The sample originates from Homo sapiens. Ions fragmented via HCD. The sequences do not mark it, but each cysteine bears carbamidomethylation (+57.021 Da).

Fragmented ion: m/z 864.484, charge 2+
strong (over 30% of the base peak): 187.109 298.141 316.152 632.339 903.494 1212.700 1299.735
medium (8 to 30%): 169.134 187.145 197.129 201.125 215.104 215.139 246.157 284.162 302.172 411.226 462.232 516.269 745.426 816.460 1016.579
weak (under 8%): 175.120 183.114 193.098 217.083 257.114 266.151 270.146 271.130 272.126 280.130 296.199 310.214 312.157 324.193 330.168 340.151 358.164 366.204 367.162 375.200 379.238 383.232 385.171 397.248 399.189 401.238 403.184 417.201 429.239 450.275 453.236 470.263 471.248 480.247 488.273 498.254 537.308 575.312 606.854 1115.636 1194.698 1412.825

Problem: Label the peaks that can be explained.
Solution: y12 at 1212.700; b3-H2O at 298.141; y9 at 903.494; a2 at 187.109; b3 at 316.152; y6 at 632.339; y13 at 1299.735; y10 at 1016.579; b4-H2O at 411.226; b2 at 215.104; y7 at 745.426; y2 at 246.157; y8 at 816.460; y4 at 462.232; internal-TLS at 302.172; internal-TL-CO at 187.145; internal-SPV at 284.162; internal-PV at 197.129; internal-PV-CO at 169.134; internal-TL at 215.139; internal-VT at 201.125; b5 at 516.269; b4 at 429.239; b5-H2O at 498.254; y5 at 575.312; y3 at 375.200; y1 at 175.120; internal-LSPV at 397.248; internal-PVL at 310.214; a5 at 488.273; internal-VT-H2O at 183.114; y12++ at 606.854; internal-SPV-H2O at 266.151; y14 at 1412.825; internal-LSE-H2O at 312.157; internal-LSE at 330.168; internal-SE at 217.083; y12-H2O at 1194.698

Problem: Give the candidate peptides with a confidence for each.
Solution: DVTLSPVLSALGLSEAR
Match confidence: firm, 99%
Alternatives: none in contention

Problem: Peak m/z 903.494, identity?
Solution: mz=903.494; ion=y9; description=the last 9 residues (SALGLSEAR), charge 1+

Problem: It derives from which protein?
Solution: 2-phosphoxylose phosphatase 1 (PXYLP1, Q8TE99), residues 379 to 395.

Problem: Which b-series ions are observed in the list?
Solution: b2, b3, b4 and b5.